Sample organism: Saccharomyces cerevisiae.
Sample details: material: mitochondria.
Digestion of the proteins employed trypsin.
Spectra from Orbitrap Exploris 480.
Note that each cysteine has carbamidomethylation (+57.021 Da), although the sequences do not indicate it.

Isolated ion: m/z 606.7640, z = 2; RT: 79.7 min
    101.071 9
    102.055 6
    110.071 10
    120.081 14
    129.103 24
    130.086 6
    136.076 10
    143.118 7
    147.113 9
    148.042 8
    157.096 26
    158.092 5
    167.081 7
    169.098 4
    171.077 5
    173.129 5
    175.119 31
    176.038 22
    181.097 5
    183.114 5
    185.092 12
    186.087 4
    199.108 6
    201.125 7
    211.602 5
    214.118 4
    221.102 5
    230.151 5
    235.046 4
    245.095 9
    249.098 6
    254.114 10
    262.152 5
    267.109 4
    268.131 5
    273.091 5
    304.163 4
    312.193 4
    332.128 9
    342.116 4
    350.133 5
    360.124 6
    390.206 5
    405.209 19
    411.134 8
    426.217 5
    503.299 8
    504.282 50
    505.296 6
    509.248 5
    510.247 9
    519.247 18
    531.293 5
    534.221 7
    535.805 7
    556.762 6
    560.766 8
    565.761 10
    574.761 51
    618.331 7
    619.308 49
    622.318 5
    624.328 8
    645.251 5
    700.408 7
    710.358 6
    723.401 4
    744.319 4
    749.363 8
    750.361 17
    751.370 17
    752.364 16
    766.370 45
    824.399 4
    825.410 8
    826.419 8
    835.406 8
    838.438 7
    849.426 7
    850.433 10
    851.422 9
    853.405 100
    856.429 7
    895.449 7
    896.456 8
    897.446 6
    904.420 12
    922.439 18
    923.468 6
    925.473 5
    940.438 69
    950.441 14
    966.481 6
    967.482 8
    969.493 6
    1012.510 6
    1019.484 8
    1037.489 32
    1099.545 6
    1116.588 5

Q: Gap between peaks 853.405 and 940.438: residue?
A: Gap of 87.033 observed, consistent with residue mass 87.032 for serine (S).

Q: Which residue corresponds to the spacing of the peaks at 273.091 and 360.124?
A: They sit 87.033 apart, and that matches serine (S) (residue mass 87.032).

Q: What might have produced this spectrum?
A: (fo)-M(ox)PSSFDVTER (confidence 90%)

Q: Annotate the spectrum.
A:
102.055  Imm-E
120.081  Imm-F
148.042  a_1
157.096  internal-PS-CO
158.092  y_1-NH3
167.081  internal-PS-H2O
173.129  internal-VT-CO
175.119  y_1
176.038  b_1
183.114  internal-VT-H2O
185.092  internal-PS
201.125  internal-VT
245.095  a_2
273.091  b_2
304.163  y_2
332.128  a_3
342.116  b_3-H2O
350.133  internal-SFD
360.124  b_3
405.209  y_3
504.282  y_4
510.247  y_9-H2O 2+
519.247  y_9 2+
534.221  internal-PSSFD
574.761  p-CH4SO 2+
619.308  y_5
645.251  b_6-CH4SO
744.319  b_7-CH4SO
766.370  y_6
853.405  y_7
940.438  y_8
1019.484  y_9-H2O
1037.489  y_9